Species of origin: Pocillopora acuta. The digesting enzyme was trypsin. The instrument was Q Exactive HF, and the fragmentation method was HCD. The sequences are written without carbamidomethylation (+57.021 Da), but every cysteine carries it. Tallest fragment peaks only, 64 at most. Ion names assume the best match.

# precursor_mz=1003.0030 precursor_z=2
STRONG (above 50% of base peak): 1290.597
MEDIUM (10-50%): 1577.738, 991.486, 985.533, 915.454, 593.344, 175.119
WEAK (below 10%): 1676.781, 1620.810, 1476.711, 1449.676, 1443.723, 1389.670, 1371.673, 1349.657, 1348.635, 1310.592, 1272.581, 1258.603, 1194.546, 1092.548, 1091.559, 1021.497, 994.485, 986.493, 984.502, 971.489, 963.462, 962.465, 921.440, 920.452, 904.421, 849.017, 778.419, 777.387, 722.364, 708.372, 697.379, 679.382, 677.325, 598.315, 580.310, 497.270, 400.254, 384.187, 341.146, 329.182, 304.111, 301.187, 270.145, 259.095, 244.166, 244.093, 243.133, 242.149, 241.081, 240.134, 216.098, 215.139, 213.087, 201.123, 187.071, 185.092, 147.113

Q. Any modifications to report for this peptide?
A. None.

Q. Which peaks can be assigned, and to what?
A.
y1 +R 175.119
y5 593.344
y6 +D 708.372
y8 +PD 920.452
y9 +A 991.486
y12 +PSD 1290.597
y13 +V 1389.670
y14 +S 1476.711
y15 +T 1577.738
y16 +V 1676.781
b3 +GTG 216.098
b4 +I 329.182
y12-H2O 1272.581
y13-H2O 1371.673
y18-NH3^2 915.454
b7-H2O 598.315
b8-H2O 697.379
a4 301.187
precursor-NH3^2 994.485
PS internal 185.092
DA internal 187.071
VT internal 201.123
PD internal 213.087

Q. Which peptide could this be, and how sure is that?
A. {"GTGIVTSVPSDAPDDYAALR": "90%"}

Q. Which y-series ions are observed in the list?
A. y1, y5, y6, y8, y9, y12, y13, y14, y15 and y16.

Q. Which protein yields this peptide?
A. leucine--tRNA ligase (pdam_00001657, A0A3M6UPQ9, Pocillopora damicornis), residues 413 to 432; the same sequence is also encoded elsewhere (other genes: 1).

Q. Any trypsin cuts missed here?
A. No, none.